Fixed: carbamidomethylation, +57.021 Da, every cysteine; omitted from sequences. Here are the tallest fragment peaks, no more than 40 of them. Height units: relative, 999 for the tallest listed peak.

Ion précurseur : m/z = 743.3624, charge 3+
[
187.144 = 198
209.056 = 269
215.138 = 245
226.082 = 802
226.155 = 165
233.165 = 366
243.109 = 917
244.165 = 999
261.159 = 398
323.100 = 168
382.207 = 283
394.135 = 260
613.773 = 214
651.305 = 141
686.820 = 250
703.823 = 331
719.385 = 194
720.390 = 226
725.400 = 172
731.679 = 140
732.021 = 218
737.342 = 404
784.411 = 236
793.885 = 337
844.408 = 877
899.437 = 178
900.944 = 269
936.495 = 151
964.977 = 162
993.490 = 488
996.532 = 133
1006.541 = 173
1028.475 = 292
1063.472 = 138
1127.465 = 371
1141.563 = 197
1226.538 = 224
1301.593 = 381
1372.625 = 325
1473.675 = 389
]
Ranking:
1. NQGGAITLTACIEDHQFQPK (confident)
PTMs: only the fixed ones
Elemental formula: C95H150N28O32S
Calculated mass: 2227.0692 Da
Matched intensity: 65%
Bonds covered: 13 of 19
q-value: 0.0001
From protein: F-actin-capping protein subunit alpha (PSYICH_LOCUS2930, A0A9P0CCM1)
Position in protein: 172-191
Taxon: Psylliodes chrysocephalus
Observed mass: 2227.065 Da
Residues whose order the peaks leave open: N1-Q2, G4-A5, H15-Q18, P19-K20
Fragment matches: IT-CO internal 187.144 | IT internal 215.138 | b2-NH3 226.082 | y2-H2O 226.155 | b2 243.109 | y2 244.165 | y10^2+ 651.305 | y11^2+ 686.820 | y12^2+ 737.342 | y6 784.411 | y13^2+ 793.885 | y14^2+ 844.408 | y7 899.437 | y15^2+ 900.944 | y17^2+ 964.977 | y18^2+ 993.490 | y8 1028.475 | y9 1141.563 | y10 1301.593 | y11 1372.625 | y12 1473.675

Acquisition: The biological material was derived from Psylliodes chrysocephalus. The sample: material: whole body, adult females (pool of 4). The protein sample was treated with trypsin for digestion. Fragmentation by HCD; spectra measured on Q Exactive.